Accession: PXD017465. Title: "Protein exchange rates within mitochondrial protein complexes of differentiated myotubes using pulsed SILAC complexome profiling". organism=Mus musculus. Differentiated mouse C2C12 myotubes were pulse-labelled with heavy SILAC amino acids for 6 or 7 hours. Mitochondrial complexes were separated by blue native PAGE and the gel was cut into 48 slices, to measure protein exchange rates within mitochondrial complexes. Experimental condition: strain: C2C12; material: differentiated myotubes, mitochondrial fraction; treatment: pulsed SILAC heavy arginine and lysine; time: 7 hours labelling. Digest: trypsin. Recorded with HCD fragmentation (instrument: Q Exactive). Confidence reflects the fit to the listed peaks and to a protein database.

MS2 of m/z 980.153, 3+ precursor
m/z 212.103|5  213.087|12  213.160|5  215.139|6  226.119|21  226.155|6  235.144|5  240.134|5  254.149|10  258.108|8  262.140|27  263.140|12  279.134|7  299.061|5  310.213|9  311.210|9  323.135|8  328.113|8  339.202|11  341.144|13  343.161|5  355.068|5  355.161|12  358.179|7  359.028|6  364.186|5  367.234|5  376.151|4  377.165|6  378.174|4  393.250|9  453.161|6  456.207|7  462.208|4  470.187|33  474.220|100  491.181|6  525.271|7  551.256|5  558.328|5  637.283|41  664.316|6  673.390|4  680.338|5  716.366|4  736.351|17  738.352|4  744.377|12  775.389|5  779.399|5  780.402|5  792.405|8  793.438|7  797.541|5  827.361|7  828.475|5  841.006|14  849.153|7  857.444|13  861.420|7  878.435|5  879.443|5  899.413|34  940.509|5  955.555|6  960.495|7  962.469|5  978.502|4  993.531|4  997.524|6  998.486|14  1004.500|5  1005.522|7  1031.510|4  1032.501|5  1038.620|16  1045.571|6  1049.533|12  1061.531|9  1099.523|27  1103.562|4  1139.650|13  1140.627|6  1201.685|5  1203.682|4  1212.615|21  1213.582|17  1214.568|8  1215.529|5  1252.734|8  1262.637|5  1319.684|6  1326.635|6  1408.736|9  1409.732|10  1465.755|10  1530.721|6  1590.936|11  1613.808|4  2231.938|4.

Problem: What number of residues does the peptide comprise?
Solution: Number of residues: 25.

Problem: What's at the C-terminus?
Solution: Lysine, symbol K.

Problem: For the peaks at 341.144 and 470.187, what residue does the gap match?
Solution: Measured gap 129.043 versus residue mass 129.043: a match to glutamate (E).

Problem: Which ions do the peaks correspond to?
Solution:
262.140 → y(2) +DK
377.165 → y(3) +D
474.220 → y(4) +P
637.283 → y(5) +Y
736.351 → y(6) +V
899.413 → y(7) +Y
998.486 → y(8) +V
1099.523 → y(9) +T
1212.615 → y(10) +L
1408.736 → y(12) +PV
1465.755 → y(13) +G
213.087 → b(2) +DP
341.144 → b(3) +Q
470.187 → b(4) +E
827.361 → b(7) +PIM(ox)
1326.635 → b(11)
1530.721 → b(13) +FG
456.207 → y(4)-H2O
323.135 → b(3)-H2O
453.161 → b(4)-NH3
962.469 → b(17)-NH3(2+)
213.160 → int. VL
215.139 → int. LT
226.119 → int. PQ
235.144 → int. VY-CO
254.149 → int. GPV
258.108 → int. QE
263.140 → int. VY
310.213 → int. PVL
328.113 → int. PDD
355.161 → int. PQE
358.179 → int. PIM(ox)
364.186 → int. TVY
367.234 → int. GPVL
376.151 → int. YPD
491.181 → int. YPDD
525.271 → int. VYVY
673.390 → int. PVLTVY
1409.732 → y(12) isotope

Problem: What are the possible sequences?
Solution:
- DPQEPIM(ox)KEEIFGPVLTVYVYPDDK (confident, 99%)

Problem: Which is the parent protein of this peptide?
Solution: Delta-1-pyrroline-5-carboxylate dehydrogenase, mitochondrial (Aldh4a1, Q8CHT0), residues 437 to 461.